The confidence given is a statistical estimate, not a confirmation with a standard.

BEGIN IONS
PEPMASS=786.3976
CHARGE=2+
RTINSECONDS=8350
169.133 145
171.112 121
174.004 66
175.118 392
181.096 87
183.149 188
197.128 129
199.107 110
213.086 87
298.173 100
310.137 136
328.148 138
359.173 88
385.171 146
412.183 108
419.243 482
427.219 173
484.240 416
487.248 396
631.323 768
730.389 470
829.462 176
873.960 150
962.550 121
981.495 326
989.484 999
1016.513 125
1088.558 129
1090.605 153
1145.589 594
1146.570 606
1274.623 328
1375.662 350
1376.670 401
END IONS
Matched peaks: 175.12: y1 +R; 419.24: y3 +ML; 631.32: y5 +PD; 730.39: y6 +V; 829.46: y7 +V; 989.48: y8 +C[+57.0215]; 1088.56: y9 +V; 1145.59: y10 +G; 1274.62: y11 +E; 1375.66: y12 +T; 197.13: b2 +VP; 298.17: b3 +T; 427.22: b4 +E; 484.24: b5 +G; 169.13: a2; 171.11: int(PT-CO); 181.10: int(PT-H2O); 199.11: int(PT); 213.09: int(PD); 310.14: int(PTE-H2O); 328.15: int(PTE); 359.17: int(VC[+57.0215]V); 385.17: int(PTEG); 1376.67: y12 13C
Leading candidate: VPTEGVC[+57.0215]VVPDMLR (very strong, 99%)
Elemental formula: C67H114N18O21S2 | Theoretical neutral mass: 1570.7847 Da | Precursor mass error: -2.6 ppm | Explained intensity: 76% | Bonds covered: 10 of 13 | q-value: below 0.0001 | Source protein: Glutamate--tRNA ligase (gltX, Q9XCL6) | Order taken from the database: V1-P2, P10-D11, M12-L13

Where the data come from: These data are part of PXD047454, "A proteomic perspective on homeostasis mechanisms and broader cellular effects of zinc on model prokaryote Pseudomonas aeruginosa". Species sampled: Pseudomonas aeruginosa PAO1. Recorded for this sample: material: cells; medium: M9 minimal medium; time: 16 h (mid-log phase). For digestion, trypsin was used. Spectra from Q Exactive.